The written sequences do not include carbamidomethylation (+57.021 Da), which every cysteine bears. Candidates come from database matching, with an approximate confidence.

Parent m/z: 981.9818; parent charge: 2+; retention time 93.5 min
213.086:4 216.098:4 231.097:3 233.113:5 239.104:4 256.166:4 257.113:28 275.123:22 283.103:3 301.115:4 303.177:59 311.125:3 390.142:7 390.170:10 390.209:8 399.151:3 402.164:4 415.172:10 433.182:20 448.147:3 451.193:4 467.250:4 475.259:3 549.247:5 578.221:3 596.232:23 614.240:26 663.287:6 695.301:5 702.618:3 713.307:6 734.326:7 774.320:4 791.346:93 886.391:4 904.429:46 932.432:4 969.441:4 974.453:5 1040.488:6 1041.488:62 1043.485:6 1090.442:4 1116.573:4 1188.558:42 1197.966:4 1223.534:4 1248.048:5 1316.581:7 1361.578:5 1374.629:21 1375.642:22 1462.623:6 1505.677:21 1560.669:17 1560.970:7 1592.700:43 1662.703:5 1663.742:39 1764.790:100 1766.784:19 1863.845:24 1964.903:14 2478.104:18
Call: VVTASMWFHIGANMDQR - 90%
Modified residues: none
Molecular formula: C86H131N25O24S2
Monoisotopic mass: 1961.9240 Da
Intensity explained: 62%
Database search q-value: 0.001
Annotation: 303.177 [y2], 549.247 [y4], 663.287 [y5], 734.326 [y6], 774.320 [y7-NH3], 791.346 [y7], 886.391 [b16-NH3++], 904.429 [y8], 932.432 [y16++], 1041.488 [y9], 1188.558 [y10], 1374.629 [y11], 1375.642 [y11 iso1], 1505.677 [y12], 1592.700 [y13], 1663.742 [y14], 1764.790 [y15], 1863.845 [y16]

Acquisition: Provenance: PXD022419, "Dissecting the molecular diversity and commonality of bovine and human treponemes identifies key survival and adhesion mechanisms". Sample details: organism: Treponema phagedenis; material: cell pellet. Peptides were produced with trypsin as the protease. Acquired on Q Exactive.